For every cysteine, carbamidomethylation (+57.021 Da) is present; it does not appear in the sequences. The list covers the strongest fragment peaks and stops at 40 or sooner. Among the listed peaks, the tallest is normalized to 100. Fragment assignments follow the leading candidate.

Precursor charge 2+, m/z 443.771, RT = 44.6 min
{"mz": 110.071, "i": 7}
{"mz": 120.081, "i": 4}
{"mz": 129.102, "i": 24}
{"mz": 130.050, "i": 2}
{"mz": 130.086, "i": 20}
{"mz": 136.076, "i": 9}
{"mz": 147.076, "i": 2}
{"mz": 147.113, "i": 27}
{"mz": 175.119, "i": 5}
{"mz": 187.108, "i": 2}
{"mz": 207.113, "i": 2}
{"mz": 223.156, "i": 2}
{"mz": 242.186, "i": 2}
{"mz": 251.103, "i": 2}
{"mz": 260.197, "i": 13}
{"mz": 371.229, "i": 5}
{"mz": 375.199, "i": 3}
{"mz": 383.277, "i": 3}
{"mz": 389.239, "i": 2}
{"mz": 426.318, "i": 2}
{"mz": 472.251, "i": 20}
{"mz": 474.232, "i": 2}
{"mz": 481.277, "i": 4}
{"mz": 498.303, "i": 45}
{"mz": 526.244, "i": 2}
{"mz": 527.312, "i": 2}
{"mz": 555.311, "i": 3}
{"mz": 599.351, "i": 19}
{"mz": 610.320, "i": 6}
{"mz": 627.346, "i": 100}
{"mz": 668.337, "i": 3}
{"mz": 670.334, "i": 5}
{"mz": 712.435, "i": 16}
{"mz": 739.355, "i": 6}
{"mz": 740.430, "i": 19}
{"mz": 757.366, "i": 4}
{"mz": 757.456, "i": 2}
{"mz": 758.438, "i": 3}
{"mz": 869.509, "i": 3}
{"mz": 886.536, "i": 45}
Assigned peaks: 147.113: y1; 260.197: y2; 389.239: y3; 383.277: b3; 498.303: b4; 627.346: b5; 740.430: b6; 129.102: y1-H2O; 130.086: y1-NH3; 242.186: y2-H2O; 371.229: y3-H2O; 481.277: b4-NH3; 610.320: b5-NH3; 599.351: a5; 712.435: a6; 886.536: parent
Top candidate: RLIDELK
Estimated probability: 75%
Other possibilities: RIIDEIK, 20%
I/L variants: identical fragment masses.

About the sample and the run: Enzymatic digestion was performed using trypsin. The instrument was Orbitrap Exploris 480.